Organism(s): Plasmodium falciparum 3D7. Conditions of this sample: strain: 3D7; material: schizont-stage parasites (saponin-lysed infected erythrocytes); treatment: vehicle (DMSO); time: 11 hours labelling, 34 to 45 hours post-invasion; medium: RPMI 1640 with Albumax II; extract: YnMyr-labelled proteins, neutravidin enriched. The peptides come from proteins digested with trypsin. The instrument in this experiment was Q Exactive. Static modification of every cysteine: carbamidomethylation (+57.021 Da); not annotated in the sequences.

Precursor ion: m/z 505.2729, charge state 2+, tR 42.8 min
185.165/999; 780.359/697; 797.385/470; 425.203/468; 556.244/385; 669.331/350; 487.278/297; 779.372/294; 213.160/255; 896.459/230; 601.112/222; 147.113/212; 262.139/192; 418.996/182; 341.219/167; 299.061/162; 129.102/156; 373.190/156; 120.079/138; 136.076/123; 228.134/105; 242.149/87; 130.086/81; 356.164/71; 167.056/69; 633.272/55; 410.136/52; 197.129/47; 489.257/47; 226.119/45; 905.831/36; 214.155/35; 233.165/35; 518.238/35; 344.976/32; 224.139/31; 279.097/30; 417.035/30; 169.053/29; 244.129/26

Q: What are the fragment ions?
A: [(129.102, "y1-H2O"), (130.086, "y1-NH3"), (136.076, "imm(Y)"), (147.113, "y1"), (185.165, "a2"), (213.160, "b2"), (214.155, "internal QL-CO"), (228.134, "internal VQ"), (242.149, "internal QL"), (244.129, "y2-H2O"), (262.139, "y2"), (279.097, "internal YD"), (341.219, "b3"), (373.190, "internal QLM"), (410.136, "internal MYD"), (425.203, "y3"), (556.244, "y4"), (669.331, "y5"), (779.372, "y6-H2O"), (780.359, "y6-NH3"), (797.385, "y6"), (896.459, "y7")]

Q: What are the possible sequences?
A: {"IVQLMYDK": 0.99}

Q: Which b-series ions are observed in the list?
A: b2 and b3.